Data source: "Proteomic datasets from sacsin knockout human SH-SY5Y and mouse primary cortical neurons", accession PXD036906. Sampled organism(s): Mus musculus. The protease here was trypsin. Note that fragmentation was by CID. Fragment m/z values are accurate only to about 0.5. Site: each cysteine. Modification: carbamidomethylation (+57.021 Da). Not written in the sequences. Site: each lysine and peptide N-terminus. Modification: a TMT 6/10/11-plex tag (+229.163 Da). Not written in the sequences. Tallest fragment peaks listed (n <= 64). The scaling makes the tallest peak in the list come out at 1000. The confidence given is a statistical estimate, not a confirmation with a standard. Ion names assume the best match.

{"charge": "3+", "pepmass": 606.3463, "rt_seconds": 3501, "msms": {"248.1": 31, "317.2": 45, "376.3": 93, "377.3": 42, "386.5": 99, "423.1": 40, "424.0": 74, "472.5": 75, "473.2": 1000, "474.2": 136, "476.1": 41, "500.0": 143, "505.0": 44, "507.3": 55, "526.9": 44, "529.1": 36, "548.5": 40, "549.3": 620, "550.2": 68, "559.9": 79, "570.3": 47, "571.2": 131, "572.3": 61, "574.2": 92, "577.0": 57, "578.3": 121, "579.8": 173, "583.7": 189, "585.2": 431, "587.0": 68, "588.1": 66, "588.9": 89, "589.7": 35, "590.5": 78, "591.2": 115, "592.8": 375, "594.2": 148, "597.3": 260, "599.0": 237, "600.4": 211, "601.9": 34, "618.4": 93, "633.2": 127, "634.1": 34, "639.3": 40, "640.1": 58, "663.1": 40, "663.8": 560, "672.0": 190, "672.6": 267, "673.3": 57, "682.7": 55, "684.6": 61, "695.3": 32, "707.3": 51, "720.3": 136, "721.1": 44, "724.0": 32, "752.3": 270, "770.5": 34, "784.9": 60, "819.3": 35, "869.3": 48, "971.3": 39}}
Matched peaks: y1 = 376.3 | y2 = 473.2 | y2+i = 474.2 | b7²⁺ = 500.0 | b8²⁺ = 549.3 | b9-H2O²⁺ = 583.7 | b9²⁺ = 592.8 | parent-H2O³⁺ = 600.4 | y3 = 633.2 | y3+i = 634.1 | b10-H2O²⁺ = 663.8 | b10²⁺ = 672.6 | y4 = 720.3 | b5-H2O = 752.3 | b5 = 770.5 | y5 = 819.3 | b6 = 869.3
Peptide: EALVQVEVSCPK
P(correct): 99%
Next best: none close
Calculated mass: 1816.0170 Da
Precursor error: +0.0 ppm
Bond coverage: 7 of 11
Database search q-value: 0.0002
Protein match: Transformation/transcription domain-associated protein (Trrap, Q80YV3)
Location: 1566-1577
Order taken from the database: E1-Q5